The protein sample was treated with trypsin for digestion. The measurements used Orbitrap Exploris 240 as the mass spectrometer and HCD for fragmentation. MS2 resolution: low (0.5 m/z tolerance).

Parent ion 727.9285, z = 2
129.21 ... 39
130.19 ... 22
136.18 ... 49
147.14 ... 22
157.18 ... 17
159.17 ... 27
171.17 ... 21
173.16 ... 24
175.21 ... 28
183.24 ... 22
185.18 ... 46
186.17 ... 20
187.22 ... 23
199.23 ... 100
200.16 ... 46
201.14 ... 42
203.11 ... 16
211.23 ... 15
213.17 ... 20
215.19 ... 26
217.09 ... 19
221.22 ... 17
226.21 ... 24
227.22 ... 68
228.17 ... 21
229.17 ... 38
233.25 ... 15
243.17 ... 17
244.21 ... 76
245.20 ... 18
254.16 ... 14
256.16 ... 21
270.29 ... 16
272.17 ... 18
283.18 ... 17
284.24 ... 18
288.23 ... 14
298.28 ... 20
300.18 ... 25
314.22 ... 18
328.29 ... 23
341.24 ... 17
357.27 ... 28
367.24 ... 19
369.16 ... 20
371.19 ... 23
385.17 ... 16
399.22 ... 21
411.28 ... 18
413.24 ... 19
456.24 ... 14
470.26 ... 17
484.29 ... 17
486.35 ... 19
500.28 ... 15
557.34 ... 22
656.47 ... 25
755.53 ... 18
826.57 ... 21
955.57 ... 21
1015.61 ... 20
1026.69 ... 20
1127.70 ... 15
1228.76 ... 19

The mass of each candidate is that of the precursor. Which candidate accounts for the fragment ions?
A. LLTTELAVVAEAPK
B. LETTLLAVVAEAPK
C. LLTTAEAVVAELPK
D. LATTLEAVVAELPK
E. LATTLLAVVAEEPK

Candidate C, LLTTAEAVVAELPK. Matched b and y ions stand at 8 for A, 4 for B, 15 for C, 11 for D and 5 for E.

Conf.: 0.99
Peak assignments: y1-H2O (129.21), y1 (147.14), a2 (199.23), y2-H2O (226.21), b2 (227.22), y2 (244.21), a3 (300.18), b3 (328.29), y3 (357.27), b4-H2O (411.28), y4 (486.35), b5 (500.28), y5 (557.34), y6 (656.47), y7 (755.53), y8 (826.57), y9 (955.57), y10 (1026.69), y11 (1127.70), y12 (1228.76)